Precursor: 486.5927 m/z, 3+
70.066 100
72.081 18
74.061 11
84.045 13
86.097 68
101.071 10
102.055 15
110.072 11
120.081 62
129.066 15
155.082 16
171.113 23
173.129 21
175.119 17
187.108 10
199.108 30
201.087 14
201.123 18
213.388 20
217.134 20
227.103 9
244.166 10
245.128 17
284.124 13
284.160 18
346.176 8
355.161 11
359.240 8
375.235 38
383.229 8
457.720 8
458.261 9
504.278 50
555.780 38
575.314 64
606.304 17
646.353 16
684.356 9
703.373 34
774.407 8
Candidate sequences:
1. ISTVGPEAGAAETVR	99%
Calculated monoisotopic mass: 1456.7522 Da; Mass error: +2.8 ppm; Share of listed intensity explained: 72%; Bonds covered: 9 of 14; Protein: Catalase (CNAG_05256, J9VJW0); Location: 97-111; Measured neutral mass: 1456.756 Da; Order taken from the database: I1-S2, T3-G5, P6-E7, T13-V14
Labelled peaks:
175.12	y1
375.24	y3
504.28	y4
575.31	y5
646.35	y6
703.37	y7
774.41	y8
201.12	b2
458.26	b5
684.36	b7
284.16	b3-H2O
383.23	b4-H2O
173.13	a2
101.07	internal AG-CO
129.07	internal AG
155.08	internal GP
199.11	internal PE-CO
201.09	internal EA
227.10	internal PE
284.12	internal GPE
355.16	internal GPEA
70.07	imm(P)
72.08	imm(V)
74.06	imm(T)
84.05	imm(E-H2O)
86.10	imm(L/I)
102.06	imm(E)

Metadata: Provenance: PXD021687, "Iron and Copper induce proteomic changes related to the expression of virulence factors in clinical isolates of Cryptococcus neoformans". The specimen is from Cryptococcus neoformans VNI. The peptides come from proteins digested with trypsin. Which instrument? Q Exactive HF.